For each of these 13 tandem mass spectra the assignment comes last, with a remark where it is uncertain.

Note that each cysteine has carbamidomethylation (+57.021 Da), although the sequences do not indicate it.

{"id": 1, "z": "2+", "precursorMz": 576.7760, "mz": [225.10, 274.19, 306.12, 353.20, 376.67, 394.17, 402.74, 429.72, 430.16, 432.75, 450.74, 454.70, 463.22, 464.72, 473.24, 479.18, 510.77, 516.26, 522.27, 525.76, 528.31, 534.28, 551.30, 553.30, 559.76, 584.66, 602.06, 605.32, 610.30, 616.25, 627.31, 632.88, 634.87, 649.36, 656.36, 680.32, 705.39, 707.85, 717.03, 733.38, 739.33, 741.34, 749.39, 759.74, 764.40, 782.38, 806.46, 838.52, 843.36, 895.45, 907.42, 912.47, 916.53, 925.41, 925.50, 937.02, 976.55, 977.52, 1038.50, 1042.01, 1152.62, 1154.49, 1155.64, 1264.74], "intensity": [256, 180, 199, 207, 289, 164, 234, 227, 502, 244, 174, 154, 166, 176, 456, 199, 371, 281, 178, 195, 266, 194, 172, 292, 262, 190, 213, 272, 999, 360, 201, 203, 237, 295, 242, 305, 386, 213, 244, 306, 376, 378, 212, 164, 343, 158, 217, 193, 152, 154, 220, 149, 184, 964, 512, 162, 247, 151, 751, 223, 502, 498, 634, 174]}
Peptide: NLWEHYYK, 0.99
Labelled peaks:
y3: 473.24
y4: 610.30
y5: 739.33
y6: 925.41
y6^2+: 463.22
y7: 1038.50
b5: 680.32
y6-18: 907.42
y6-17^2+: 454.70
int WEHY: 616.25

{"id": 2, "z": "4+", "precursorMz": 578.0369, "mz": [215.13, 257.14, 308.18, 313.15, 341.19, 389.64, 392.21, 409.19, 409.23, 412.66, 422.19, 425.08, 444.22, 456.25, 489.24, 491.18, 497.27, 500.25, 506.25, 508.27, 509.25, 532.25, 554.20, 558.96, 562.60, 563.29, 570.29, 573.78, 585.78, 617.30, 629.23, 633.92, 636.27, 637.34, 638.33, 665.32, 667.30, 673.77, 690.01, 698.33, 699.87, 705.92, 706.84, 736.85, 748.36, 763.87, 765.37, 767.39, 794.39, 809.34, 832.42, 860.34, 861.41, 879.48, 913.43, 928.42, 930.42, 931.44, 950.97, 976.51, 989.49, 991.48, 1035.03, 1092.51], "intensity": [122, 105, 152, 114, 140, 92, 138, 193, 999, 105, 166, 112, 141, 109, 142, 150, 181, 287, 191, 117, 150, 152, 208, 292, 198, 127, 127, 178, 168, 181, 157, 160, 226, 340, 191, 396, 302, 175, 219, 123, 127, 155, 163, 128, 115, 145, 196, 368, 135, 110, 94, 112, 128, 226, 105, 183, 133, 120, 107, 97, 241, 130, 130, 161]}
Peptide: ELTELFHHYYPIEIDPHR, 0.90
Labelled peaks:
y3: 409.23
y5: 637.34
y7: 879.48
y8: 976.51
y9^2+: 570.29
b9^2+: 585.78
b10^2+: 667.30
b15^2+: 950.97
y3-17: 392.21
y4-18: 506.25
y6-18: 748.36
b8-18: 989.49
b11-18^2+: 706.84
prec-17^4+: 573.78

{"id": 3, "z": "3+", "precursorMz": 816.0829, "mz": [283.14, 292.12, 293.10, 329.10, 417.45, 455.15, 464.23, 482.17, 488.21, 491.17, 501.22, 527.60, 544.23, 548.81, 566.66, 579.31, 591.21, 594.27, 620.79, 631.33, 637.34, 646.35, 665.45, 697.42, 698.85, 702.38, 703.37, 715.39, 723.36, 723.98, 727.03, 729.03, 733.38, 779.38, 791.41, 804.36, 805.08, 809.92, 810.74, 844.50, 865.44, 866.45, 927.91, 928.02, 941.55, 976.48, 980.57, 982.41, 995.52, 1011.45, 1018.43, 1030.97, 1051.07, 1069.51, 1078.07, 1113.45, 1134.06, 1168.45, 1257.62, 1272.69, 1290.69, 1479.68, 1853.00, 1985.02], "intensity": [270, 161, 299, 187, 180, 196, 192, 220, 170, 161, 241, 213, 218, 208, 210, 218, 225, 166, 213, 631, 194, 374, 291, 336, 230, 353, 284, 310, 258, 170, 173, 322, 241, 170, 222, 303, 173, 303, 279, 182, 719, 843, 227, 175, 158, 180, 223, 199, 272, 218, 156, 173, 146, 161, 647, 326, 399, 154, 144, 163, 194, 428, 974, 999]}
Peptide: YEGLMGKPSILTYQYAEDVIR, 0.90
Labelled peaks:
y5: 631.33
y6: 702.38
y7: 865.44
y10: 1257.62
y16: 1853.00
b5: 594.27
b7: 779.38
b12: 1290.69
b14^2+: 791.41
y8-17: 976.48
y10-17^2+: 620.79
y12-18^2+: 733.38
b12-18: 1272.69
b12-17^2+: 637.34

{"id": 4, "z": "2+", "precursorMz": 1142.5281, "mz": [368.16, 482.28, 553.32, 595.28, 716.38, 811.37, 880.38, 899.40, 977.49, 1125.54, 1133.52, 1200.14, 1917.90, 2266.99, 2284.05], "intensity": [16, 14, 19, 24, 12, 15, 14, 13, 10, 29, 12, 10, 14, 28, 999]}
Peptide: GYFVQDTSFDFFNYAGLHR, 0.90
Labelled peaks:
y4: 482.28
y5: 553.32
y6: 716.38
y8: 977.49
b3: 368.16
b5: 595.28
b7: 811.37
b8-18: 880.38
prec-18^2+: 1133.52
prec: 2284.05

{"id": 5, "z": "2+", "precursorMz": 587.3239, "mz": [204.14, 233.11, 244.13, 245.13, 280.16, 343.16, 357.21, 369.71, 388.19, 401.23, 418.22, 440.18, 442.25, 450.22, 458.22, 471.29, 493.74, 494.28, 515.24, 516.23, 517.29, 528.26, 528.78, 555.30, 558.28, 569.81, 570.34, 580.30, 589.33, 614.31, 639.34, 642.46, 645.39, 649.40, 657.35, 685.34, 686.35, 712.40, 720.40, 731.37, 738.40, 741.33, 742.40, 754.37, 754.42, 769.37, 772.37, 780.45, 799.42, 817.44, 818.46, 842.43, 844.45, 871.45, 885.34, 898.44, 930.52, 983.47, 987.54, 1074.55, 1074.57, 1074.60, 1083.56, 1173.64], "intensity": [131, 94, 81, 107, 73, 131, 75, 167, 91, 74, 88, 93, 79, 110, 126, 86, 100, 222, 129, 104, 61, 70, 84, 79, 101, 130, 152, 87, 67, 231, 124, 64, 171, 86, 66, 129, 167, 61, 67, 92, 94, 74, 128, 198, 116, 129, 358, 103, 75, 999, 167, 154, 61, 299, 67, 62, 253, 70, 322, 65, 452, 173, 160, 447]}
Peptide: VSGLGDKVDVGK, 0.99
Labelled peaks:
y2: 204.14
y4: 418.22
y5: 517.29
y6: 645.39
y8: 817.44
y9: 930.52
y10: 987.54
y10^2+: 494.28
y11: 1074.57
b3: 244.13
b4: 357.21
b7: 657.35
b9: 871.45
y7-18: 742.40
y8-18: 799.42
y11-18^2+: 528.78
b7-18: 639.34
b8-18: 738.40
b8-18^2+: 369.71
prec: 1173.64
int GLGD: 343.16
int DKVD: 458.22

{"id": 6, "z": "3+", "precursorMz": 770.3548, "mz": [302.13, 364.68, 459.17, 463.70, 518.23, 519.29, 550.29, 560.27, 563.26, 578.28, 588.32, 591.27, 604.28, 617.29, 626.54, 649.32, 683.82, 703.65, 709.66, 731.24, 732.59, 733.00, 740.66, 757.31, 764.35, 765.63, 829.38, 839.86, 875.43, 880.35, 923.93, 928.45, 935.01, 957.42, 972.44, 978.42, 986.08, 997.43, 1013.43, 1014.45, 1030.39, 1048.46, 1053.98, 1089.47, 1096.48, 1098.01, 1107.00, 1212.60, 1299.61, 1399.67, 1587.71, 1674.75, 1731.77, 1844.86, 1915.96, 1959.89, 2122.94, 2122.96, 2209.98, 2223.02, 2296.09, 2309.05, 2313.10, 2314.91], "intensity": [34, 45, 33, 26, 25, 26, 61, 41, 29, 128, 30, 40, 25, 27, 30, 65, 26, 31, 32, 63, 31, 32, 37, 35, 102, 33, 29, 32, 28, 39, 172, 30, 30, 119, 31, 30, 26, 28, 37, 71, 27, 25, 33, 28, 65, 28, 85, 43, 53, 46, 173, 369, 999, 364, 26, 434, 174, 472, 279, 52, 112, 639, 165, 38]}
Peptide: VSYDLGSGMTSVVSNQNHNDGK, 0.90
Labelled peaks:
y8^2+: 463.70
y9: 1013.43
y13: 1399.67
y15: 1587.71
y16: 1674.75
y17: 1731.77
y18: 1844.86
y19: 1959.89
y20: 2122.94
y21: 2209.98
b5: 578.28
y3-17: 302.13
y16-17^2+: 829.38
y21-18^2+: 1096.48
b5-18: 560.27
b6-18: 617.29
a5: 550.29
prec-18^3+: 764.35
prec: 2309.05

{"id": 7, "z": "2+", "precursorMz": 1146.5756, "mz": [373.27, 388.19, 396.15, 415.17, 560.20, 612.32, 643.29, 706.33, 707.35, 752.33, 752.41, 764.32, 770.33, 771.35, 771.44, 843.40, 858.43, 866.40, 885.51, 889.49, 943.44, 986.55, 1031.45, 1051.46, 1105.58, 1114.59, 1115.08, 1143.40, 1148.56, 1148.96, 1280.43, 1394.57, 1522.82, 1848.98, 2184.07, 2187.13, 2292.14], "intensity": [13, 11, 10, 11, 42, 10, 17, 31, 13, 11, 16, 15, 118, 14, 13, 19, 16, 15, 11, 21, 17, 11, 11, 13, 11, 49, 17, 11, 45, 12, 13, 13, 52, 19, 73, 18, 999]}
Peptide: M[Oxidation]PAEDPLPPSEQTPADQVLLK, 0.60
Labelled peaks:
y3: 373.27
y14: 1522.82
b5: 560.20
b7: 770.33
b10: 1051.46
b7-64: 706.33
b7-18: 752.33

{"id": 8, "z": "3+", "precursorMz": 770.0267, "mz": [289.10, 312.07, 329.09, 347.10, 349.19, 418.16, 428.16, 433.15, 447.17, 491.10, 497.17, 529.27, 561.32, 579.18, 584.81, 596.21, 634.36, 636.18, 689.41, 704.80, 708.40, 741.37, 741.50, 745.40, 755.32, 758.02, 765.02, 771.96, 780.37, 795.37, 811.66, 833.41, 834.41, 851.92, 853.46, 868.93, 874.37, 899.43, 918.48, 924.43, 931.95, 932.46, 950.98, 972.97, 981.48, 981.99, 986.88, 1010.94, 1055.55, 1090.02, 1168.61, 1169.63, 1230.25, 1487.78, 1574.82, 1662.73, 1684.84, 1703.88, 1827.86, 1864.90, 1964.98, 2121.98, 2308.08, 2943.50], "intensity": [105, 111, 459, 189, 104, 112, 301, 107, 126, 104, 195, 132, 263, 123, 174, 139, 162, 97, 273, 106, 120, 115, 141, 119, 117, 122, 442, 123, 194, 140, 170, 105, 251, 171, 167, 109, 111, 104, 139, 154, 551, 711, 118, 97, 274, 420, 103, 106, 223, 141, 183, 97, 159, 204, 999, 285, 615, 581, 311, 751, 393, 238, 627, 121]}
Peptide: EGCVCQSGYVLHNDKCILR, 0.99
Labelled peaks:
y4: 561.32
y5: 689.41
y7: 918.48
y8: 1055.55
y9: 1168.61
y9^2+: 584.81
y10^2+: 634.36
y12: 1487.78
y13: 1574.82
y14^2+: 851.92
y15^2+: 931.95
y16^2+: 981.48
y17: 2121.98
y18^2+: 1090.02
b3: 347.10
b15^2+: 874.37
b17^2+: 1010.94
y14-18: 1684.84
y16-17^2+: 972.97
b3-18: 329.09
b4-18: 428.16
int CQSG: 433.15

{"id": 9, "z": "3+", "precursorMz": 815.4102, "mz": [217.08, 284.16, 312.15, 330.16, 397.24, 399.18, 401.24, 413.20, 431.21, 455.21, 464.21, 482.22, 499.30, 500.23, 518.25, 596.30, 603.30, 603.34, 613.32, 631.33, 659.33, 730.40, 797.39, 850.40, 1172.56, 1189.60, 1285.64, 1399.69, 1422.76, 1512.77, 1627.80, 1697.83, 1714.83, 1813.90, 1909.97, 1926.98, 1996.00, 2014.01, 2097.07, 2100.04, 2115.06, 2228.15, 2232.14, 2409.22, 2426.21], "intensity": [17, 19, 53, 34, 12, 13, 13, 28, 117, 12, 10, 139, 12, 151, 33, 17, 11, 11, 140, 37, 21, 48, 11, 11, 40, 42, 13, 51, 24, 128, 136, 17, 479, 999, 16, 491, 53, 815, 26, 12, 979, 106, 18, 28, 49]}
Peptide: DTITSIVSDLNIRENNCPVGAR, 0.99
Labelled peaks:
y5: 499.30
y6: 659.33
y10: 1172.56
y11: 1285.64
y12: 1399.69
y13: 1512.77
y14: 1627.80
y15: 1714.83
y16: 1813.90
y17: 1926.98
y18: 2014.01
y19: 2115.06
y20: 2228.15
b3: 330.16
b4: 431.21
b5: 518.25
b6: 631.33
b7: 730.40
y17-17: 1909.97
y18-18: 1996.00
y19-18: 2097.07
b3-18: 312.15
b4-18: 413.20
b5-18: 500.23
b6-18: 613.32
a6: 603.34
int TSIV: 401.24

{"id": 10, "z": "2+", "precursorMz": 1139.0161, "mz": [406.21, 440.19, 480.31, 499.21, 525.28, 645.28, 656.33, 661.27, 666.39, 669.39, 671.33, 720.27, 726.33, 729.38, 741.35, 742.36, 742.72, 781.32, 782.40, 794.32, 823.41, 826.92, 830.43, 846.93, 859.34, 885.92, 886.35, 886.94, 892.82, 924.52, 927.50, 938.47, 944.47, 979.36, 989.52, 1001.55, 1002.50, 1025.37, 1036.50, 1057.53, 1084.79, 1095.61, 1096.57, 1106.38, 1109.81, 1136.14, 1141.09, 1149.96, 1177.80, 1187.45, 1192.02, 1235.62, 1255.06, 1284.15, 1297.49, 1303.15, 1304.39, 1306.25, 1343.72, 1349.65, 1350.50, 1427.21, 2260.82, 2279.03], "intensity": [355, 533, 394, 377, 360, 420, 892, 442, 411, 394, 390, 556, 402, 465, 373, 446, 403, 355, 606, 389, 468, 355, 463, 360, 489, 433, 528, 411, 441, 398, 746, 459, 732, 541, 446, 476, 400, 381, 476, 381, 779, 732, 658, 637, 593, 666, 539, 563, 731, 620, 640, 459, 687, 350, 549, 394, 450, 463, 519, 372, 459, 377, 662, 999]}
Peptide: AVLTSQETLFGGSDCTGNFCL, 0.60
Labelled peaks:
y11: 1187.45
b7: 729.38
b8: 830.43

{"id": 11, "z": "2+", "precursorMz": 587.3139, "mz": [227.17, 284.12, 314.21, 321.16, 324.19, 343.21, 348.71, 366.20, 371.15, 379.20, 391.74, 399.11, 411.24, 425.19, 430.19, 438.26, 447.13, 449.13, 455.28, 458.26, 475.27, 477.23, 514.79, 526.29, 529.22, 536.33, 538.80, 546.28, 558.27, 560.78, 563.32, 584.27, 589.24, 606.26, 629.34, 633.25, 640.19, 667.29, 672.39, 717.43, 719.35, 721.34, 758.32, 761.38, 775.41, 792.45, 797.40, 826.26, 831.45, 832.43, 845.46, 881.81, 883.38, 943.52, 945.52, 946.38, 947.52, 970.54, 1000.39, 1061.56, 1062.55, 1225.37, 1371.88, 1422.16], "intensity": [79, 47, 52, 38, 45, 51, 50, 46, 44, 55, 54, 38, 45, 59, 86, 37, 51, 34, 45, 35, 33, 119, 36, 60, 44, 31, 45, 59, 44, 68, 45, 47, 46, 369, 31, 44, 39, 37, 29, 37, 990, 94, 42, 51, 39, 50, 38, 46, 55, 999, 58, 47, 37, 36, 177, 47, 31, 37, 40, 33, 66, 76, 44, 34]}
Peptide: LDILLENMGR, 0.99
Labelled peaks:
y4: 477.23
y5: 606.26
y6: 719.35
y7: 832.43
y8: 945.52
b4: 455.28
y5-17: 589.24
b3-18: 324.19
a3: 314.21

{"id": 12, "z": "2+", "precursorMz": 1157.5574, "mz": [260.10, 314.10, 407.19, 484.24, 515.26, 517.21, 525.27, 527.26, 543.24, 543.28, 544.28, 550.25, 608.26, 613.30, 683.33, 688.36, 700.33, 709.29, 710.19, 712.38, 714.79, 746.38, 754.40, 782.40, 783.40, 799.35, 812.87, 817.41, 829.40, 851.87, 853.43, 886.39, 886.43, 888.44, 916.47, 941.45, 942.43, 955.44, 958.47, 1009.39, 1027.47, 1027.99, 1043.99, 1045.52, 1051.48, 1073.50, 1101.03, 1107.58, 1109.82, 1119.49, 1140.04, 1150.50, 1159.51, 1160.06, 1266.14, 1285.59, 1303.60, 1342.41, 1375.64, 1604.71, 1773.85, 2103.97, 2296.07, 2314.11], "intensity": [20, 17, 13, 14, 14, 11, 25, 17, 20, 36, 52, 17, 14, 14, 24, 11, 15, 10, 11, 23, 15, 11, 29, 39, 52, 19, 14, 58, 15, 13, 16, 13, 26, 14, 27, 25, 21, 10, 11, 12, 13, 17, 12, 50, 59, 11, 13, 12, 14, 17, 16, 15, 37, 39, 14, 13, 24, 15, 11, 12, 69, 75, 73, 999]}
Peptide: VLSNEPAASAAEEEVEDDALVR, 0.90
Labelled peaks:
y6: 688.36
y7: 817.41
y8: 916.47
y9: 1045.52
y11: 1303.60
y17^2+: 886.43
y20^2+: 1051.48
b5: 543.28
b8: 782.40
y11-18: 1285.59
y18-17^2+: 942.43
b5-18: 525.27
prec: 2314.11

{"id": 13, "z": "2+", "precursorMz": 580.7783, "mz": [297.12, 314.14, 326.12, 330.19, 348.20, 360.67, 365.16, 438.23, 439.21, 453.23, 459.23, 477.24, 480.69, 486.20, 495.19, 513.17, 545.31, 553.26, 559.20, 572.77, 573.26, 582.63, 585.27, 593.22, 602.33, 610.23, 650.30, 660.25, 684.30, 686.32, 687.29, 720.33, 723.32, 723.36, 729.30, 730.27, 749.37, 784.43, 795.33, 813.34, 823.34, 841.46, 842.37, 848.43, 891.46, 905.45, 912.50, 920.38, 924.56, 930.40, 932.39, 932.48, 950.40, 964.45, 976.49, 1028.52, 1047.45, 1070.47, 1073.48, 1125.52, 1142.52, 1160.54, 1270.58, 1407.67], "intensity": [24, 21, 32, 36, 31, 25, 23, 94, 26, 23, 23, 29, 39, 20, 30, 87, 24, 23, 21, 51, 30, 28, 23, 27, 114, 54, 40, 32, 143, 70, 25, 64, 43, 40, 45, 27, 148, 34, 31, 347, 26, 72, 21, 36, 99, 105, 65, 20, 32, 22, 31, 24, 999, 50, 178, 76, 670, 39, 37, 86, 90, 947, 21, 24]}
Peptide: LPHEMDFSGK, 0.90
Labelled peaks:
y4: 438.23
y5: 553.26
y6: 684.30
y7: 813.34
y8: 950.40
y9: 1047.45
b3: 348.20
b4: 477.24
b6: 723.32
y7-18: 795.33
y8-18: 932.39
b3-18: 330.19
b4-18: 459.23
prec: 1160.54
int HEMD: 513.17
int PHEMD: 610.23

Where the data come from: The biological material was derived from Mus musculus. The proteins had been digested by trypsin. Data were collected on timsTOF Pro. Charge deconvolution was applied to those fragments whose charge was readable.